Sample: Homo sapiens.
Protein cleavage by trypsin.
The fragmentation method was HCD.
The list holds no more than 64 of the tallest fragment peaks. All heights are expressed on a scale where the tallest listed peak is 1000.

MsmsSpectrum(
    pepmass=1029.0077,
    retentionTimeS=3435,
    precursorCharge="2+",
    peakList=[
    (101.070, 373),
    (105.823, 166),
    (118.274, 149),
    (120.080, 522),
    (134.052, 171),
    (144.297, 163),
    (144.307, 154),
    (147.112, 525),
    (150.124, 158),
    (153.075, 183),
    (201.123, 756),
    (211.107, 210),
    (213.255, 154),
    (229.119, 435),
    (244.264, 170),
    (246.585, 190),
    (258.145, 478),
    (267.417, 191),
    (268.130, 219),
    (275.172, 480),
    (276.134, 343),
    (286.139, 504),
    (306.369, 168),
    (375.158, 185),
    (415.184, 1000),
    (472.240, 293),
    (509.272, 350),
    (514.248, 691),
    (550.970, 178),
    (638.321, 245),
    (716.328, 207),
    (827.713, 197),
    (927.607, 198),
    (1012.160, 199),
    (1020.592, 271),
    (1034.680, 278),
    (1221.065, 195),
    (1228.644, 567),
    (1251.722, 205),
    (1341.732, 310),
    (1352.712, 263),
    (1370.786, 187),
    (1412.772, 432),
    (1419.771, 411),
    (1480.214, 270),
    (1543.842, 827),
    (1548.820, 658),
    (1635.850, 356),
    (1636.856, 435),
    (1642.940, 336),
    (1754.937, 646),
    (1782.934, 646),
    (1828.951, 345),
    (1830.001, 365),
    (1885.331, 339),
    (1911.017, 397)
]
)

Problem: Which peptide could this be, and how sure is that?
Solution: [Acetyl]-SVGEVMAIGRTFEESFQK, 0.99

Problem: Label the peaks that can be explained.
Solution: b4 415.184 | a2 201.123 | b5 514.248 | y1 147.112 | imm. F 120.080 | b3 286.139 | y2 275.172 | a3 258.145 | b2 229.119 | imm. Q 101.070 | y4 509.272 | y5 638.321 | b3-H2O 268.130 | b2-H2O 211.107 | b7 716.328